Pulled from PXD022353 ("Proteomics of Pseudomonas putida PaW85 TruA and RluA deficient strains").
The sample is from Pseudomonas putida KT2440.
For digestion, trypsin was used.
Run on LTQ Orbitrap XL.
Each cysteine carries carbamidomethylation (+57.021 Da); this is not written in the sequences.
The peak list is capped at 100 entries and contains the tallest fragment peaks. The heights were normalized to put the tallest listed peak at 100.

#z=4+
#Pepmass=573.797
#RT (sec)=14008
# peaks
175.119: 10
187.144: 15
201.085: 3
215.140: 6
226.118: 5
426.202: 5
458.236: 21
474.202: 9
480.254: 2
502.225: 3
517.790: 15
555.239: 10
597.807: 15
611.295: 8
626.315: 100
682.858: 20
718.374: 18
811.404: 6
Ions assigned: 175.119 y(1), 517.790 y(9)^2, 597.807 y(10)^2, 626.315 y(11)^2, 682.858 y(12)^2, 718.374 y(13)^2, 811.404 y(15)^2, 215.140 b(2), 187.144 a(2), 201.085 internal EA
Peptide call: TLVEDIGEALGCGAYVAELRR
Confidence in the match: highly likely, 90%
Chemical formula: C98H162N28O33S
Explained intensity: 77%
Protein's organism: Pseudomonas putida
Measured neutral mass: 2291.159 Da
Residues the ladder does not order: T1-L2, V3-I6, G7-E8, G13-R20